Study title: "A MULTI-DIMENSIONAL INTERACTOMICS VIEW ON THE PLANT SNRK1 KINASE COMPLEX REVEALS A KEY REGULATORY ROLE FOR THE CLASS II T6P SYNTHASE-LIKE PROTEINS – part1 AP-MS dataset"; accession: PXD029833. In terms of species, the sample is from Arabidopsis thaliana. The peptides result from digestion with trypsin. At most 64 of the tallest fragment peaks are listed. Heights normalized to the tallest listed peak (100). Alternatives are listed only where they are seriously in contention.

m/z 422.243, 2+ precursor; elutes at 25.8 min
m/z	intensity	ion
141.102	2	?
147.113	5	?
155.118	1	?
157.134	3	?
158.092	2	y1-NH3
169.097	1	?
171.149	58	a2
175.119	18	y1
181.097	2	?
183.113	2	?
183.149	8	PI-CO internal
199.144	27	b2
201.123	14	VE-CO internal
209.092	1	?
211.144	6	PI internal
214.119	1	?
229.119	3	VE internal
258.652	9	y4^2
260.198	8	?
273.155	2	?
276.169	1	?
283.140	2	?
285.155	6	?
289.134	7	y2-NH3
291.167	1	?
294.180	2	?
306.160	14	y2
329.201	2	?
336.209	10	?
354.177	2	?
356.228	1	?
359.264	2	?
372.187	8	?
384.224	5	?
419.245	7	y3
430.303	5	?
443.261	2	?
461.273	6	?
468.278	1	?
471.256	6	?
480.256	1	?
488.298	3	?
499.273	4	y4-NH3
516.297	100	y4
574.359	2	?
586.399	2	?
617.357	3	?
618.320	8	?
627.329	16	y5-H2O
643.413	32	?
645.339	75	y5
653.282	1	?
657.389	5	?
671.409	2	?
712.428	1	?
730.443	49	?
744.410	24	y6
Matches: {"VVEPIMR": "99%"}
Modified residues: none; Calculated monoisotopic mass: 842.4684 Da; Cleavages seen: 6 of 6; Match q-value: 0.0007; Measured neutral mass: 842.471 Da; Residues whose order the peaks leave open: none